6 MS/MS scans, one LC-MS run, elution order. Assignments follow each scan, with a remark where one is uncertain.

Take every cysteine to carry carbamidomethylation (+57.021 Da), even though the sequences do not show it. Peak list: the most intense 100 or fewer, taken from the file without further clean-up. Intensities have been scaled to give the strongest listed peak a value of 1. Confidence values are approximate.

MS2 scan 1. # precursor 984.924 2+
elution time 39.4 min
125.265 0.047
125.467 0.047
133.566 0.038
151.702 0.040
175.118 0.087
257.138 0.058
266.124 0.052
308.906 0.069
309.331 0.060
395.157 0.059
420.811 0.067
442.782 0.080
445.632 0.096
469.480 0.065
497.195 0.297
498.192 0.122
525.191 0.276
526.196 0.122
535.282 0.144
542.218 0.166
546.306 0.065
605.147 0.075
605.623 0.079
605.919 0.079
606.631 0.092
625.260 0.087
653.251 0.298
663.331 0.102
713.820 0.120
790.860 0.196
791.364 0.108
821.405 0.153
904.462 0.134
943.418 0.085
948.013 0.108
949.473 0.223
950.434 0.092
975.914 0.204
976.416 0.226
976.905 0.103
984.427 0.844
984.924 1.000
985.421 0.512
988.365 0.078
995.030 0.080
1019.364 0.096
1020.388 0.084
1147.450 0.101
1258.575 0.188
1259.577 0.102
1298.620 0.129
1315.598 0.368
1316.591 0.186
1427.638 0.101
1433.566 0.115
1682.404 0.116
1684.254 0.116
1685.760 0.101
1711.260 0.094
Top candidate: unassigned
Precursor neutral mass: 1967.833 Da

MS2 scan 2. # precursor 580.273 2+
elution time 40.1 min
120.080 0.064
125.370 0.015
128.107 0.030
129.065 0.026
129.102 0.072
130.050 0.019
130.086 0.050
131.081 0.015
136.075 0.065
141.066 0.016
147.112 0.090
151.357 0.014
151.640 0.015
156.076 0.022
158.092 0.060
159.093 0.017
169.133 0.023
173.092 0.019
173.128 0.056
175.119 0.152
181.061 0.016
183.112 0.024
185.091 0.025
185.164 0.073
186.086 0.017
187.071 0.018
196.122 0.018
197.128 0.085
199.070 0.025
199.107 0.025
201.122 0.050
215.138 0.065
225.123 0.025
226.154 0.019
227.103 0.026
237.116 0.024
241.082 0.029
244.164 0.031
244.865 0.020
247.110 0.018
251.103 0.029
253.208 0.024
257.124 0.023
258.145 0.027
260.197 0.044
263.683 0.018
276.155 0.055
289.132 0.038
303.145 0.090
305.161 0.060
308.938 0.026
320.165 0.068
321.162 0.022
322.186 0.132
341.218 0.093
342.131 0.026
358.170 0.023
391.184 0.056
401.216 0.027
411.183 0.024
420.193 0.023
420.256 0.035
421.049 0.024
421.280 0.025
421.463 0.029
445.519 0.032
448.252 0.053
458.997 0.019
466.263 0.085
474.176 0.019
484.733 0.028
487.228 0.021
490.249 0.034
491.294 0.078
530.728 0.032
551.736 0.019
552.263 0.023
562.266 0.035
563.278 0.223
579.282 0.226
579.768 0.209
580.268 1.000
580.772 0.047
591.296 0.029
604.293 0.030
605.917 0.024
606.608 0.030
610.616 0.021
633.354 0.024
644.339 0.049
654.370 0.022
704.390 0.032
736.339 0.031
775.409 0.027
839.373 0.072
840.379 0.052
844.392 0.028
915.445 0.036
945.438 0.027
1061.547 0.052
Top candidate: not identified
Precursor neutral mass: 1158.531 Da

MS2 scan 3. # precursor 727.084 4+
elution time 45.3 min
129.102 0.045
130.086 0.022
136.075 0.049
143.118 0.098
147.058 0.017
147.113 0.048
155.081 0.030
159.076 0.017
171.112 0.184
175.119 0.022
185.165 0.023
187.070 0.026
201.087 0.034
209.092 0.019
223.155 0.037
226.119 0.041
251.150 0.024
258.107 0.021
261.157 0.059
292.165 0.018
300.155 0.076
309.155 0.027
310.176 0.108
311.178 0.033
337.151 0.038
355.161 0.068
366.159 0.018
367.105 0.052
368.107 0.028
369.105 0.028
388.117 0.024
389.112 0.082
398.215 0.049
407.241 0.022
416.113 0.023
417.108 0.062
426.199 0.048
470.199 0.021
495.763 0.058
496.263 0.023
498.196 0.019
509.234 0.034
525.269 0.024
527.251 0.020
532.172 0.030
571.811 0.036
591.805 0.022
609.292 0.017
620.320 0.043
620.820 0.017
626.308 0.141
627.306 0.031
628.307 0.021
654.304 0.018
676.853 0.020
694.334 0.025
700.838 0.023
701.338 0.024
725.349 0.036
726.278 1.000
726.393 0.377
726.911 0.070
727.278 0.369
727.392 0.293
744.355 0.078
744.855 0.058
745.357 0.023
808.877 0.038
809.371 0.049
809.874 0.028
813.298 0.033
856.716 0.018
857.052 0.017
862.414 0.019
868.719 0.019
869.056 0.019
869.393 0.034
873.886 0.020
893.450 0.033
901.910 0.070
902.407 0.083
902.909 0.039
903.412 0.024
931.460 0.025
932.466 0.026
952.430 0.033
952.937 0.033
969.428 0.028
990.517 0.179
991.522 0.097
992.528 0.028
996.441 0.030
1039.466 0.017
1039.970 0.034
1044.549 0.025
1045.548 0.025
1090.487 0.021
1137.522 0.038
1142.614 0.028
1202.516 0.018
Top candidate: unknown
Precursor neutral mass: 2904.307 Da

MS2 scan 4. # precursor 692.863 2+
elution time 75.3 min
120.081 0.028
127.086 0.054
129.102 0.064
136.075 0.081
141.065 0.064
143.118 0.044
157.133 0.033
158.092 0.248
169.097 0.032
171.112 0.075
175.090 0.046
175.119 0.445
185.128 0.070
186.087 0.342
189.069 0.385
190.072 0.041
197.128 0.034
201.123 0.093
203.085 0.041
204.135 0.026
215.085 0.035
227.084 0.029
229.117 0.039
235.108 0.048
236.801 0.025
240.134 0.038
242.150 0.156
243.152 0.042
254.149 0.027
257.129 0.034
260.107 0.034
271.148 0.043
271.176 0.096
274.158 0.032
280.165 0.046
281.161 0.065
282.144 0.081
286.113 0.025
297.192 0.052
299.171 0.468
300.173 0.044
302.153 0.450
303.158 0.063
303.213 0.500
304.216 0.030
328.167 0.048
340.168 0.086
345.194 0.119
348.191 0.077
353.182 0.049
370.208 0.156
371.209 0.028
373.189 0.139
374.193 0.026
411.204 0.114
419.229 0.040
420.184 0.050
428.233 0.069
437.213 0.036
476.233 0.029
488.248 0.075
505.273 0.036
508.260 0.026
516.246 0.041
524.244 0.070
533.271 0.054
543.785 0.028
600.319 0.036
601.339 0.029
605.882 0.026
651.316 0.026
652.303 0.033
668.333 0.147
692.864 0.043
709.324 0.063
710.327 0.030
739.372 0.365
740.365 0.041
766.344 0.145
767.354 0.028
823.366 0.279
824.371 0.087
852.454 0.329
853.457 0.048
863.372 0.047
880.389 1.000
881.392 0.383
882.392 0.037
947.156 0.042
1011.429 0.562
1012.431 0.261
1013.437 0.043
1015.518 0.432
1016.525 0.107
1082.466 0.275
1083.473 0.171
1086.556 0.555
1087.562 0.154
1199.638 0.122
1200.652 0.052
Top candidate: unassigned
Precursor neutral mass: 1383.711 Da

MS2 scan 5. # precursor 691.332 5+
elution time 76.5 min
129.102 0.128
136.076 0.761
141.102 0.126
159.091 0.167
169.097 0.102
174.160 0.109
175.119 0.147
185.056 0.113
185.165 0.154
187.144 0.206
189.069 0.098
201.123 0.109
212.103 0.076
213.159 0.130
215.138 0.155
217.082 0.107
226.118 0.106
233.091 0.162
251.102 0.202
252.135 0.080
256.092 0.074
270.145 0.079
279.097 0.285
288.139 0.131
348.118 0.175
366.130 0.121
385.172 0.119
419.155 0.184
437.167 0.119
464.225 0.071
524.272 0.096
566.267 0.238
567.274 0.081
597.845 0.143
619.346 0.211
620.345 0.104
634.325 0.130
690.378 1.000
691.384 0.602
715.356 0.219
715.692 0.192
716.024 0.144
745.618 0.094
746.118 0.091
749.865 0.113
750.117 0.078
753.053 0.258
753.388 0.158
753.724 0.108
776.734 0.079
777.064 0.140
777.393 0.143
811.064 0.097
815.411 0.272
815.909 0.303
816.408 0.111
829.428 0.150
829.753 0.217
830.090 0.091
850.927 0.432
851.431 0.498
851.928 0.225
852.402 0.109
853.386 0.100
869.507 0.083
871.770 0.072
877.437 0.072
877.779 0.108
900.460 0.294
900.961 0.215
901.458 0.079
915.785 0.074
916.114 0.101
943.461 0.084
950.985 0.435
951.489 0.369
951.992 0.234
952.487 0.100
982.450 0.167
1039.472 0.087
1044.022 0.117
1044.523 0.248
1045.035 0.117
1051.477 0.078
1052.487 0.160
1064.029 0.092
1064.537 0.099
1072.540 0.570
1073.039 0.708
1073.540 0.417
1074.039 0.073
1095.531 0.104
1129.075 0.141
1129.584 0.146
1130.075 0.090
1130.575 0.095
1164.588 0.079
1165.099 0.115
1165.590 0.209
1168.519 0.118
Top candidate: none found
Precursor neutral mass: 3451.624 Da

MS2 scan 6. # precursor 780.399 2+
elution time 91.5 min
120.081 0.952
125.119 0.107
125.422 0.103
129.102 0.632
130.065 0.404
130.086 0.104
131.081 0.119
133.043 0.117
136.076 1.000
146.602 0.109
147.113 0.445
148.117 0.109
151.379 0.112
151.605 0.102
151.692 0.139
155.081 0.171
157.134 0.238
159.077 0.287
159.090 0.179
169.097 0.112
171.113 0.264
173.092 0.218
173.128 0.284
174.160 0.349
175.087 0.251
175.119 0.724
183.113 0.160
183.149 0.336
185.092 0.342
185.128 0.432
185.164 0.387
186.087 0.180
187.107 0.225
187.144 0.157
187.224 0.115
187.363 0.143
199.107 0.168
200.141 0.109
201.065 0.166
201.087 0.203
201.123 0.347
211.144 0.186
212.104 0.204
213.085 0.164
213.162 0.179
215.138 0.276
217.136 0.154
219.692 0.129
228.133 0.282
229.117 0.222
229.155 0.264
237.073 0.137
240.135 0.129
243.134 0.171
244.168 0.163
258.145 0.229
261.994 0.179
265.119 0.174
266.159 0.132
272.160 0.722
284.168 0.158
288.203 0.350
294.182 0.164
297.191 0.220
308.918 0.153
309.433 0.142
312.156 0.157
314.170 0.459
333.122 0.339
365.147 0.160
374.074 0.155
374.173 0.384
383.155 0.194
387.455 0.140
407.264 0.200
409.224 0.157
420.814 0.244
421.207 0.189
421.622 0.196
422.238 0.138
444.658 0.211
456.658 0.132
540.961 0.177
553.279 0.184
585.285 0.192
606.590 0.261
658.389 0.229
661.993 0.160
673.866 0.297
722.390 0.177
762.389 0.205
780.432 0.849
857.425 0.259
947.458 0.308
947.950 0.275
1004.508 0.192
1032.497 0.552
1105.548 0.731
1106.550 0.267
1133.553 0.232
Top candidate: no peptide assigned
Precursor neutral mass: 1558.783 Da

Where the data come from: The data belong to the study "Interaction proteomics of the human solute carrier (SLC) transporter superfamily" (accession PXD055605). Biological source: Homo sapiens. Doxycycline-induced (1 µg/mL, 24 h) tagged SLC in HEK 293 cells; NP-40 lysis, StrepTactin pulldown, SDS elution, SP3 trypsin/Lys-C digestion, C18 stage-tip; label-free nano-LC-MS/MS on Q Exactive with 50 cm C18 column. Conditions of this sample: strain: HEK 293 Jump In T-REx; material: cells; genotype: overexpression of strep-HA-tagged SLC15A3; treatment: doxycycline induction; dose: 1 µg/mL doxycycline; time: 24 h induction; medium: high-glucose DMEM with 10% FBS; extract: StrepTactin affinity purification. The digestion used trypsin. The instrument in this experiment was Q Exactive; ions were fragmented by HCD.